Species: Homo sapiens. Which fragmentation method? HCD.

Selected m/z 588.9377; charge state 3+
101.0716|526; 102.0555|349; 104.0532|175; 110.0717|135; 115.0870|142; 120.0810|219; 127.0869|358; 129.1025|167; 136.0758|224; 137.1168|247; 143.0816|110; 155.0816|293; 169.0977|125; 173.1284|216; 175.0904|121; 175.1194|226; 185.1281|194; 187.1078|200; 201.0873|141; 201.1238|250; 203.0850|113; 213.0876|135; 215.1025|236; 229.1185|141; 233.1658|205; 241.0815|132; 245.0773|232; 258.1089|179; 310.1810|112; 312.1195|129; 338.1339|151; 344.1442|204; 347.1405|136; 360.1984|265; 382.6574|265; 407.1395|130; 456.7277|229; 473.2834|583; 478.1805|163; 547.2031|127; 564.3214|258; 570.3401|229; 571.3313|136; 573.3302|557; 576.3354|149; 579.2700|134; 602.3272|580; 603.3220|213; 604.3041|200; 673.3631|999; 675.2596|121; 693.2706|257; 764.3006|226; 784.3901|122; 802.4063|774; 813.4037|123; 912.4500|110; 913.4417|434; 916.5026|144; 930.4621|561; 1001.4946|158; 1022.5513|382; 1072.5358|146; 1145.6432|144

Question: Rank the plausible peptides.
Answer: MAGM(+15.99)ASQAAQEAEINAR, probability 95%

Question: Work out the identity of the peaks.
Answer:
imm(Q): 101.0716
imm(E): 102.0555
imm(M): 104.0532
internal AA-CO: 115.0870
internal AA: 143.0816
a2: 175.0904
y1: 175.1194
internal EA: 201.0873
b2: 203.0850
internal QE: 258.1089
internal AGM(+15.99)A: 347.1405
y3: 360.1984
b4: 407.1395
y8-H2O++: 456.7277
y4: 473.2834
b5: 478.1805
b6-H2O: 547.2031
y5: 602.3272
y6: 673.3631
b7-H2O: 675.2596
b7: 693.2706
b8: 764.3006
y7-H2O: 784.3901
y7: 802.4063
y8-H2O: 912.4500
y8-NH3: 913.4417
y8: 930.4621
y9: 1001.4946
y10: 1072.5358

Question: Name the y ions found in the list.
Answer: y1, y3, y4, y5, y6, y7, y8, y9 and y10.

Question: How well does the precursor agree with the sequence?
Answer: We calculate m/z 588.9383, so the error is -1.0 ppm.

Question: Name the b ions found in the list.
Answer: b2, b4, b5, b7 and b8.